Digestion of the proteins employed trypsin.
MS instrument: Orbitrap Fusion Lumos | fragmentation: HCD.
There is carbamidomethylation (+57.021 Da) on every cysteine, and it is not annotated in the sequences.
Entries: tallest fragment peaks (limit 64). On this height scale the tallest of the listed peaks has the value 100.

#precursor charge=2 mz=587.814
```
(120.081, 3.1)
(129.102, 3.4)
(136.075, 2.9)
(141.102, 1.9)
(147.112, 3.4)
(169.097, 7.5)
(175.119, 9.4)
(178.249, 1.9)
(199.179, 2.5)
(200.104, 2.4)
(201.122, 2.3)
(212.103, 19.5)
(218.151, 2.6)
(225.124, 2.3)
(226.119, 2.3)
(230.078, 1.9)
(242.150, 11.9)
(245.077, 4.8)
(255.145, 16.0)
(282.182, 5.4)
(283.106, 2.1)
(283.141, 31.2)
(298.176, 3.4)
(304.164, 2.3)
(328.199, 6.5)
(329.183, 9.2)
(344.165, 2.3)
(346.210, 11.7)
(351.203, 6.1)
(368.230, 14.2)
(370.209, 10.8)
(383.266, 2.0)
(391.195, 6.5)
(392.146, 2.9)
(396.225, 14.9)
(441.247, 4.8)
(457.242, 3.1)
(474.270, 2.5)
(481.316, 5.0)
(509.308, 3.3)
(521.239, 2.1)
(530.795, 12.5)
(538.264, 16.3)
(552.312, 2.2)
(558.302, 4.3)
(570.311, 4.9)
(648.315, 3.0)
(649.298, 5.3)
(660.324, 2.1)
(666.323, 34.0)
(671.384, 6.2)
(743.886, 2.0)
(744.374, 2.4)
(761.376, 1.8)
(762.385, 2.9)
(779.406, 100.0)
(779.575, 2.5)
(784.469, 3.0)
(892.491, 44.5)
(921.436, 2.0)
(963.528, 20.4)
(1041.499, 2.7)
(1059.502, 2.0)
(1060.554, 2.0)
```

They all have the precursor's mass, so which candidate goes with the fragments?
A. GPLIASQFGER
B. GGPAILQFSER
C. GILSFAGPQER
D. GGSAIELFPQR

B, GGPAILQFSER. Matching b and y ions: 2 for A, 13 for B, 2 for C and 2 for D.

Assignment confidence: 0.99
Labelled peaks:
mz,ion
779.41,y6
892.49,y7
666.32,y5
283.14,b4
963.53,y8
212.10,b3
538.26,y4
255.15,a4
396.23,b5
368.23,a5
530.80,y9(2+)
242.15,internal-LQ
175.12,y1
169.10,internal-PA
391.20,y3
282.18,internal-PAI
649.30,y5-17
481.32,a6
509.31,b6
120.08,immonium F
648.32,y5-18
762.39,y6-17
304.16,y2
226.12,internal-GPA
521.24,y4-17
141.10,internal-PA-28